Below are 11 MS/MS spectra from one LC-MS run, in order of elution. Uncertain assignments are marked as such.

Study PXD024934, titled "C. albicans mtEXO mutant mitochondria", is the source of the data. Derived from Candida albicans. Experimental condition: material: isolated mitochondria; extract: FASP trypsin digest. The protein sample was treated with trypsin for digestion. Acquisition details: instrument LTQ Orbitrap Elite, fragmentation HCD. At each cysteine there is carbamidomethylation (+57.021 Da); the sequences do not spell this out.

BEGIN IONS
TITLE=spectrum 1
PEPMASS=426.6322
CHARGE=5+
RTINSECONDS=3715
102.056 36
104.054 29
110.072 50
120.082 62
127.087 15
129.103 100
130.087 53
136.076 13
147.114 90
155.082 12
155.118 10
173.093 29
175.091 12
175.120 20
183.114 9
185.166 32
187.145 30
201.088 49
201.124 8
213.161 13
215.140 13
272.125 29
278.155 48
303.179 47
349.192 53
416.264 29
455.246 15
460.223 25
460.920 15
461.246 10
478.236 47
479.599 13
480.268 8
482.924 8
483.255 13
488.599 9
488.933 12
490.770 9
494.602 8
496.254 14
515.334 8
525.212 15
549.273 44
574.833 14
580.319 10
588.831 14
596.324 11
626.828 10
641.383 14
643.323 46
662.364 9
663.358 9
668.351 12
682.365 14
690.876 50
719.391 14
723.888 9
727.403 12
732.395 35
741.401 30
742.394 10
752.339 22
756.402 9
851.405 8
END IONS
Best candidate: KAGTTHLDRPVFGTVAEAMK
Match confidence: 99%
Elemental formula: C93H153N27O28S
Backbone bonds with an ion: 11 of 19
Protein match: Succinate--CoA ligase [ADP-forming] subunit alpha, mitochondrial (LSC1, Q5A8X6)
Position in protein: 65-84
Peaks accounted for: 102.056 is Imm-E, 104.054 is Imm-M, 110.072 is Imm-H, 120.082 is Imm-F, 129.103 is y_1-H2O, 130.087 is y_1-NH3, 147.114 is y_1, 173.093 is internal AE-CO, 183.114 is b_2-NH3, 201.088 is internal AE, 201.124 is internal TV, 272.125 is internal AEA, 278.155 is y_2, 349.192 is y_3, 460.223 is y_4-H2O, 460.920 is b_13+++, 478.236 is y_4, 490.770 is b_9++, 494.602 is b_14+++, 549.273 is y_5, 580.319 is b_11-NH3++, 588.831 is b_11++, 596.324 is b_6, 662.364 is b_12++, 682.365 is b_13-NH3++, 690.876 is b_13++, 732.395 is b_14-H2O++, 741.401 is b_14++

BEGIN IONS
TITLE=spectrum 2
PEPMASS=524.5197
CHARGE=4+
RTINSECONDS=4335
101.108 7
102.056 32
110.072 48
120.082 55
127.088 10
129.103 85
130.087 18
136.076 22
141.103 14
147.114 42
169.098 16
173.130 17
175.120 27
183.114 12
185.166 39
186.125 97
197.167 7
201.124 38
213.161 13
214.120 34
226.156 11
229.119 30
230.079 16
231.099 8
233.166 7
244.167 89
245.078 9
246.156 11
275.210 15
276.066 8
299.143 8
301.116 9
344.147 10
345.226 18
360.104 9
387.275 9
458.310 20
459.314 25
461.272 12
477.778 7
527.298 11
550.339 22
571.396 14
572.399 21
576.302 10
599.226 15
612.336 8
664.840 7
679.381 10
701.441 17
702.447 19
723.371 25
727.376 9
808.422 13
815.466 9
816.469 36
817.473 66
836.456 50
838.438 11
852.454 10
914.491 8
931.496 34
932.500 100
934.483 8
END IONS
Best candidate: VIDNAETEEFAHLVHDKK
Match confidence: 90%
Elemental formula: C92H143N25O31
Backbone bonds with an ion: 6 of 17
Protein match: Long-chain fatty acid-CoA ligase (FAA4, A0A1D8PU56)
Position in protein: 613-630
Peaks accounted for: 101.108 is Imm-K, 102.056 is Imm-E, 110.072 is Imm-H, 120.082 is Imm-F, 129.103 is y_1-H2O, 130.087 is y_1-NH3, 147.114 is y_1, 185.166 is a_2, 213.161 is b_2, 275.210 is y_2, 527.298 is y_4, 612.336 is y_10++, 727.376 is y_12++
Probable co-eluting peptide: NVLFDSNLK [z=2] - 214.120 is b_2, 461.272 is y_4, 576.302 is y_5, 723.371 is y_6, 836.456 is y_7

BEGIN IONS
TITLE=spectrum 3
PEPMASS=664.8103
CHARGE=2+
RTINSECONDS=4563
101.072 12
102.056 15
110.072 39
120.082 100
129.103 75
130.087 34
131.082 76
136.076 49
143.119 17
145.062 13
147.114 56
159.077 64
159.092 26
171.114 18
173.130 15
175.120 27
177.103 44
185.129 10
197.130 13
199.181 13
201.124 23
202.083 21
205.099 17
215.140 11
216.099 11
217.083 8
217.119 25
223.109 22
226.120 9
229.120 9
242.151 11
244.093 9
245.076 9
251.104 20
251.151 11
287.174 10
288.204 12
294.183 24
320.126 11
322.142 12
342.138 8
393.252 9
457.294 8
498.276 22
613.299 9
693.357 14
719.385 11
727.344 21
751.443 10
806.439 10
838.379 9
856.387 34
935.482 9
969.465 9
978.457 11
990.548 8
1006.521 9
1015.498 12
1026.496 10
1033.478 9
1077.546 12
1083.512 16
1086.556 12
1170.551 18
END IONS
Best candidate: SASGGLENDGFFK
Match confidence: 99%
Elemental formula: C58H85N15O21
Backbone bonds with an ion: 10 of 12
Protein match: Zuotin (ZUO1, Q5AF98)
Position in protein: 127-139
Peaks accounted for: 102.056 is Imm-E, 120.082 is Imm-F, 129.103 is y_1-H2O, 130.087 is y_1-NH3, 131.082 is a_2, 147.114 is y_1, 159.077 is b_2, 202.083 is internal SGG, 216.099 is internal ASG, 294.183 is y_2, 320.126 is internal DGF, 342.138 is b_5-H2O, 498.276 is y_4, 613.299 is y_5, 727.344 is y_6, 838.379 is y_7-H2O, 856.387 is y_7, 969.465 is y_8, 1026.496 is y_9, 1083.512 is y_10, 1170.551 is y_11

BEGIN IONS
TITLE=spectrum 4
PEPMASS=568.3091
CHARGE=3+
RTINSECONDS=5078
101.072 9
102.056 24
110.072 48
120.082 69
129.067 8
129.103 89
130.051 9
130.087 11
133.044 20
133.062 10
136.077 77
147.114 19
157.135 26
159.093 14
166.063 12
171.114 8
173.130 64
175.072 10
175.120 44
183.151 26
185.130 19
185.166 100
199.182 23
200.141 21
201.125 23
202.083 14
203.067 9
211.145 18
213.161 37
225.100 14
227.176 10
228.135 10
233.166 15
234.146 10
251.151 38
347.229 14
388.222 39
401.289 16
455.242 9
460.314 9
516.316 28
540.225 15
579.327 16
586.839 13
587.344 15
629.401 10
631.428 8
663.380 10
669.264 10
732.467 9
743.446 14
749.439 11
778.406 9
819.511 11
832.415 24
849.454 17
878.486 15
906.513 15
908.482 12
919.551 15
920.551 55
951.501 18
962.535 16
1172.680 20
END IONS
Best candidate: ISDNTPLLADFKPSGK
Match confidence: 99%
Elemental formula: C76H123N19O25
Backbone bonds with an ion: 9 of 15
Protein match: dihydroxy-acid dehydratase (ILV3, Q5AJY2)
Position in protein: 327-342
Peaks accounted for: 120.082 is Imm-F, 129.103 is y_1-H2O, 130.087 is y_1-NH3, 147.114 is y_1, 173.130 is a_2, 201.125 is b_2, 388.222 is y_4, 516.316 is y_5, 586.839 is y_11++, 587.344 is y_11++ isotope, 663.380 is y_6, 778.406 is y_7, 832.415 is y_8-NH3, 849.454 is y_8, 908.482 is b_9-NH3, 962.535 is y_9, 1172.680 is y_11

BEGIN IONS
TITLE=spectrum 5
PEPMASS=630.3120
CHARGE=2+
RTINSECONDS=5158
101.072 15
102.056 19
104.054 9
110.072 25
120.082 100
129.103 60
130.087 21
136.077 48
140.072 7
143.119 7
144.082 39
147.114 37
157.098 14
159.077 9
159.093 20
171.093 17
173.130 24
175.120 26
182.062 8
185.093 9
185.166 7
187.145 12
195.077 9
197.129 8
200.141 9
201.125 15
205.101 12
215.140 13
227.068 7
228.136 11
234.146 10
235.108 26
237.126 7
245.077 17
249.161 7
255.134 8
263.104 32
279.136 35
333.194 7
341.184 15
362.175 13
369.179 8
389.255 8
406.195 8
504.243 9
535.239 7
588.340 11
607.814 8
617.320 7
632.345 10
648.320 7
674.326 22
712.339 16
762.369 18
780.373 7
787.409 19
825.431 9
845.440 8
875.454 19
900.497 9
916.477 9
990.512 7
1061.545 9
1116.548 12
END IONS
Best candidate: EDVADLLNQDK
Match confidence: 90%
Elemental formula: C52H86N14O22
Backbone bonds with an ion: 5 of 10
Protein match: glutamate-5-semialdehyde dehydrogenase (PRO2, Q5ADR2)
Position in protein: 183-193
Peaks accounted for: 101.072 is Imm-Q, 102.056 is a_1, 129.103 is y_1-H2O, 130.087 is y_1-NH3, 147.114 is y_1, 227.068 is b_2-H2O, 245.077 is b_2, 504.243 is y_4, 845.440 is y_7, 916.477 is y_8

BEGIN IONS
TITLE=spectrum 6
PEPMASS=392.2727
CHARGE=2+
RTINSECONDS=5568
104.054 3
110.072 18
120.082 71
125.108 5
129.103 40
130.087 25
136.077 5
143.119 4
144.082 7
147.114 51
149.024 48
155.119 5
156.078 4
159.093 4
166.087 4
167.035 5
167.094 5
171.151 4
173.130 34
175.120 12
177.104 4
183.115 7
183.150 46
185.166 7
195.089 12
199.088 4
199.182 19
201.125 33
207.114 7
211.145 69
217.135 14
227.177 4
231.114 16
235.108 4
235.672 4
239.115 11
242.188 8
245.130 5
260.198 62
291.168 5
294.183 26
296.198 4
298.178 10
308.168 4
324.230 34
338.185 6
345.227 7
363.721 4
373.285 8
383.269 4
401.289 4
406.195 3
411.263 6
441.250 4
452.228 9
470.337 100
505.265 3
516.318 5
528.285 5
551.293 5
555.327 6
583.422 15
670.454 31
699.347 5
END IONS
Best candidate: LSIPILK
Match confidence: 70%
Other candidates: ISLPILK 20%; LSLPILK 10%
Leucine and isoleucine cannot be told apart here.
Peaks accounted for under the best match: 129.103 is y_1-H2O, 130.087 is y_1-NH3, 147.114 is y_1, 173.130 is a_2, 183.115 is b_2-H2O, 201.125 is b_2, 235.672 is y_4++, 242.188 is y_2-H2O, 260.198 is y_2, 296.198 is b_3-H2O, 298.178 is internal SIP, 324.230 is internal IPI, 373.285 is y_3, 383.269 is precursor-H2O++, 411.263 is b_4, 470.337 is y_4, 583.422 is y_5, 670.454 is y_6

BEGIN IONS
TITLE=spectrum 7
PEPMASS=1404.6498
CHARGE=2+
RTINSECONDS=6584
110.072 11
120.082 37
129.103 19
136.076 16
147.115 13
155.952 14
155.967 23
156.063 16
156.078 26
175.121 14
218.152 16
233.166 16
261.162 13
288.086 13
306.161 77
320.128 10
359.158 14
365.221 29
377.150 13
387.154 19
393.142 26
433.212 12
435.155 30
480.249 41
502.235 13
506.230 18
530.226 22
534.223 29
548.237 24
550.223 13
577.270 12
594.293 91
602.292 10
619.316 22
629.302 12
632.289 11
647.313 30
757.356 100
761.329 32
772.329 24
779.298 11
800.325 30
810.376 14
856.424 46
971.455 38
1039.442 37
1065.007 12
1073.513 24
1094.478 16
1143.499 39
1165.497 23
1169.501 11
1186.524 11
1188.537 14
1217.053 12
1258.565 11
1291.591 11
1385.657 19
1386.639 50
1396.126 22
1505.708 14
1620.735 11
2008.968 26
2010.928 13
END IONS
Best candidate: LFDGDDHPYKDNLIAFADENPDMR
Match confidence: 90%
Elemental formula: C123H178N32O42S
Backbone bonds with an ion: 14 of 23
Protein match: Large ribosomal subunit protein uL13m (CAALFM_C101580WA, Q5A8Y6)
Position in protein: 128-151
Peaks accounted for: 110.072 is Imm-H, 120.082 is Imm-F, 136.076 is Imm-Y, 175.121 is y_1, 233.166 is a_2, 261.162 is b_2, 288.086 is internal DGD, 306.161 is y_2, 320.128 is internal FDG, 433.212 is b_4, 435.155 is internal FDGD, 530.226 is b_5-H2O, 548.237 is b_5, 632.289 is y_5, 761.329 is y_6, 772.329 is a_7, 800.325 is b_7, 1065.007 is y_18-NH3++, 1073.513 is y_18++, 1094.478 is y_9, 1165.497 is y_10, 1188.537 is b_10, 1217.053 is y_21++, 1396.126 is precursor-NH3++, 1505.708 is y_13, 1620.735 is y_14, 2008.968 is y_17

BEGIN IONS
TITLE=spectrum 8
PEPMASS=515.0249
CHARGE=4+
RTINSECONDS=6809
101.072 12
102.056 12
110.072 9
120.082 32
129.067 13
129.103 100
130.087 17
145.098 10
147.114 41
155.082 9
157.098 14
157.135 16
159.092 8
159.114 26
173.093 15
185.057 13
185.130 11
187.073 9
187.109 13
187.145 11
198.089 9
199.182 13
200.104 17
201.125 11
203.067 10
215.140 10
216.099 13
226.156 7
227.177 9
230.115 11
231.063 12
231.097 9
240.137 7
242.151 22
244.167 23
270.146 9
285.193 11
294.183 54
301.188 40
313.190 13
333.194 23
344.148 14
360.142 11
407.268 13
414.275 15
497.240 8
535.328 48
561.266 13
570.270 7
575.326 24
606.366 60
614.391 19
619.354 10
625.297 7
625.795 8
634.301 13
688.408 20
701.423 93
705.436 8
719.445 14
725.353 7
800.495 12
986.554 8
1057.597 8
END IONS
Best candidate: EKHDDLNSVTAGALAGALFK
Match confidence: 90%
Elemental formula: C90H145N25O30
Backbone bonds with an ion: 8 of 19
Protein match: Mitochondrial import inner membrane translocase subunit TIM23 (TIM23, Q59YG5)
Position in protein: 168-187
Peaks accounted for: 102.056 is a_1, 110.072 is Imm-H, 120.082 is Imm-F, 129.103 is y_1-H2O, 130.087 is y_1-NH3, 147.114 is y_1, 200.104 is internal AGA, 230.115 is internal TAG, 240.137 is b_2-H2O, 242.151 is internal GAL, 294.183 is y_2, 313.190 is internal AGAL, 344.148 is internal DDL, 407.268 is y_3, 535.328 is y_5, 561.266 is b_10-H2O++, 570.270 is b_10++, 606.366 is y_6, 625.297 is b_12-H2O++, 625.795 is b_12-NH3++, 634.301 is b_12++, 719.445 is y_7
Probable co-eluting peptide: GVNTLADAVSVTLGPK [z=3] - 157.098 is b_2, 244.167 is y_2, 301.188 is y_3, 414.275 is y_4, 614.391 is y_6, 701.423 is y_7, 800.495 is y_8, 986.554 is y_10, 1057.597 is y_11

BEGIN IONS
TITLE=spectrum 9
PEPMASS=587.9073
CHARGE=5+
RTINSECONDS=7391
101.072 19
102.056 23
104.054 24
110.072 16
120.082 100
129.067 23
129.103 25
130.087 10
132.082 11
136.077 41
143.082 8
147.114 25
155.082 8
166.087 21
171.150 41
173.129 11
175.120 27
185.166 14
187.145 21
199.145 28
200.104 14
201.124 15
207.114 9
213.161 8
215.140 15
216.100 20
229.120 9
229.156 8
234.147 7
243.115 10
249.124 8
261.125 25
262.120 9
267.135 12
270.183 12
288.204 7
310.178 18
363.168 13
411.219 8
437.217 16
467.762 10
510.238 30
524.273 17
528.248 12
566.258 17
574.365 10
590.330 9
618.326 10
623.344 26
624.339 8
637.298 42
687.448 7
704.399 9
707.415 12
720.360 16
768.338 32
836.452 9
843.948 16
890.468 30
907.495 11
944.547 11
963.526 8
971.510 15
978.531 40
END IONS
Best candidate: KLADHGQAILCTIHQPSALIMAEFDR
Match confidence: 90%
Elemental formula: C128H207N37O38S2
Backbone bonds with an ion: 9 of 25
Protein match: Pleiotropic ABC efflux transporter of multiple drugs CDR1 (CDR1, Q5ANA3)
Position in protein: 1046-1071
Peaks accounted for: 101.072 is Imm-Q, 102.056 is Imm-E, 104.054 is Imm-M, 110.072 is Imm-H, 120.082 is Imm-F, 175.120 is y_1, 411.219 is b_8++, 437.217 is y_3, 467.762 is b_9++, 524.273 is y_9-H2O++, 566.258 is y_4, 637.298 is y_5, 768.338 is y_6, 843.948 is b_15++, 971.510 is b_18++
Probable co-eluting peptide: VVAAEGVGSLFK [z=2] - 147.114 is y_1, 199.145 is b_2, 270.183 is b_3, 707.415 is y_7, 836.452 is y_8, 907.495 is y_9, 978.531 is y_10

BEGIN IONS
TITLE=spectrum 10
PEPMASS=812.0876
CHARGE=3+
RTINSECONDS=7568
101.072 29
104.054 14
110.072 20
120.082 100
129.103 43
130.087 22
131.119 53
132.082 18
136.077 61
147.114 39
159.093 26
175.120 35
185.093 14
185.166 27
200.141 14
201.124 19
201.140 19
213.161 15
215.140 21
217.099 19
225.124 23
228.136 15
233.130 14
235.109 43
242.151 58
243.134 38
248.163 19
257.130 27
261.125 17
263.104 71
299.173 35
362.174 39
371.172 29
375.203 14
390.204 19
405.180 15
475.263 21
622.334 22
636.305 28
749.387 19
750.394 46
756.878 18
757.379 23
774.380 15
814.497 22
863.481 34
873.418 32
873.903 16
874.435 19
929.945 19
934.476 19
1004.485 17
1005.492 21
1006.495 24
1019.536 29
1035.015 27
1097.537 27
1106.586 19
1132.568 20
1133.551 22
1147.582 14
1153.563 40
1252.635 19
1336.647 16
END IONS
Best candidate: LQGLADNDKNIVFEQICDITK
Match confidence: 90%
Elemental formula: C105H172N28O36S
Backbone bonds with an ion: 9 of 20
Protein match: Tubulin tyrosine ligase (CAALFM_C401730CA, A0A1D8PLC3)
Position in protein: 593-613
Peaks accounted for: 101.072 is Imm-Q, 120.082 is Imm-F, 129.103 is y_1-H2O, 130.087 is y_1-NH3, 147.114 is y_1, 225.124 is b_2-NH3, 242.151 is b_2, 248.163 is y_2, 299.173 is b_3, 375.203 is y_6++, 405.180 is internal FEQ, 636.305 is y_5, 749.387 is y_6, 1006.495 is y_8, 1153.563 is y_9, 1252.635 is y_10

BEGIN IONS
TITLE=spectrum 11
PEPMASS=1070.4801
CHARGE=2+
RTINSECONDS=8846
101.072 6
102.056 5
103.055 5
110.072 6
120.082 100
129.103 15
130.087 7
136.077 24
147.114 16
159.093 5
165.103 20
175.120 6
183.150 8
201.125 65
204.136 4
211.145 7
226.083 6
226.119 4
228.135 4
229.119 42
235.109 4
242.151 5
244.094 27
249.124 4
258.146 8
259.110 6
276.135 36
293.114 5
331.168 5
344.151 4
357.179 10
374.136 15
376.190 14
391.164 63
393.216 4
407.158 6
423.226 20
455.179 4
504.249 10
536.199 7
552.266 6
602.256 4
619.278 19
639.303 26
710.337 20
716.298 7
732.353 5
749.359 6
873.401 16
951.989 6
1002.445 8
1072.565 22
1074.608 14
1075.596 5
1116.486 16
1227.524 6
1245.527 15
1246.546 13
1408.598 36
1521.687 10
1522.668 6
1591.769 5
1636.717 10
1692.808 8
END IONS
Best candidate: DIFQDIYENEYASEFEK
Match confidence: 99%
Elemental formula: C97H134N20O35
Backbone bonds with an ion: 14 of 16
Protein match: Isocitrate dehydrogenase [NADP] (IDP1, A0A1D8PHH7)
Position in protein: 253-269
Peaks accounted for: 101.072 is Imm-Q, 102.056 is Imm-E, 120.082 is Imm-F, 129.103 is y_1-H2O, 130.087 is y_1-NH3, 136.077 is Imm-Y, 147.114 is y_1, 201.125 is a_2, 229.119 is b_2, 235.109 is internal YA, 244.094 is internal QD, 258.146 is y_2-H2O, 276.135 is internal FQ, 293.114 is internal YE, 357.179 is internal QDI, 376.190 is b_3, 391.164 is internal FQD, 407.158 is internal YEN, 423.226 is y_3, 504.249 is b_4, 536.199 is internal YENE, 552.266 is y_4, 602.256 is b_5-NH3, 619.278 is b_5, 639.303 is y_5, 710.337 is y_6, 732.353 is b_6, 873.401 is y_7, 1002.445 is y_8, 1116.486 is y_9, 1227.524 is y_10-H2O, 1245.527 is y_10, 1408.598 is y_11, 1521.687 is y_12, 1636.717 is y_13